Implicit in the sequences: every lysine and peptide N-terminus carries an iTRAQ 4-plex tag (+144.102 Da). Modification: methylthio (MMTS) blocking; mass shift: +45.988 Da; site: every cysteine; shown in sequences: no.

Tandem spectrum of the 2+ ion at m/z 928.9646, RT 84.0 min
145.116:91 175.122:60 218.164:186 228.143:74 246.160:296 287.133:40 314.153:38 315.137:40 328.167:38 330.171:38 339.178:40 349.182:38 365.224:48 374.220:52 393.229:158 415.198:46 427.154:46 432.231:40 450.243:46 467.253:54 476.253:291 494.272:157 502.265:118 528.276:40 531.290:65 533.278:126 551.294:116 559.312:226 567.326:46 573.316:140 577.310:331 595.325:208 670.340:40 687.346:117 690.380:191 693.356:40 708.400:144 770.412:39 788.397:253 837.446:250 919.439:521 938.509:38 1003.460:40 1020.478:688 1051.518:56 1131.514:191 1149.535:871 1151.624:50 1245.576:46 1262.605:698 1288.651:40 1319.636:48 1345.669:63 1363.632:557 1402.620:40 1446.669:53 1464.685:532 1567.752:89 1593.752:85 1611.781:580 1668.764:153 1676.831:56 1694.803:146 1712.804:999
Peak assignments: 175.122 [y1] | 218.164 [a1] | 228.143 [y2-H2O] | 246.160 [b1] | 287.133 [int(TNA)] | 365.224 [a2] | 374.220 [y3] | 393.229 [b2] | 494.272 [b3] | 502.265 [y4] | 567.326 [a4] | 573.316 [y5] | 577.310 [b4-H2O] | 595.325 [b4] | 687.346 [y6] | 708.400 [b5] | 788.397 [y7] | 837.446 [b6] | 919.439 [y8] | 938.509 [b7] | 1003.460 [y9-NH3] | 1020.478 [y9] | 1051.518 [b8-H2O] | 1131.514 [y10-H2O] | 1149.535 [y10] | 1245.576 [y11-NH3] | 1262.605 [y11] | 1345.669 [y12-H2O] | 1464.685 [y13] | 1593.752 [b13-H2O] | 1611.781 [b13]
Proposed peptides:
- TFTTLETMTNAQQAR	0.99
Theoretical neutral mass: 1855.9220 Da; Matched intensity: 64%; Bonds covered: 14 of 14; Protein match: Glucose-6-phosphate isomerase (pgi, B7J9B5); Location: 208-222; Neutral mass: 1855.915 Da; Stretches of unproven order: none

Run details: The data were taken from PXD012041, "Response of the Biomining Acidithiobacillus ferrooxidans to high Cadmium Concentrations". Organism of origin: Acidithiobacillus ferrooxidans ATCC 53993. Cells washed, sonicated; proteins precipitated, reduced (TCEP), alkylated (MMTS), trypsin-digested, iTRAQ 4-plex labelled (114 control, 115 adapted 100 mM CdSO4, 116 75 mM CdSO4 shock), pooled; nanoLC C18 250 min gradient, TripleTOF 5600 IDA. Recorded for this sample: strain: ATCC 53993; material: cells; itraq mix: control (114), adapted to 100 mM CdSO4 (115), 60 min shock in 75 mM CdSO4 (116). The sample was digested using trypsin. Instrument = TripleTOF 5600.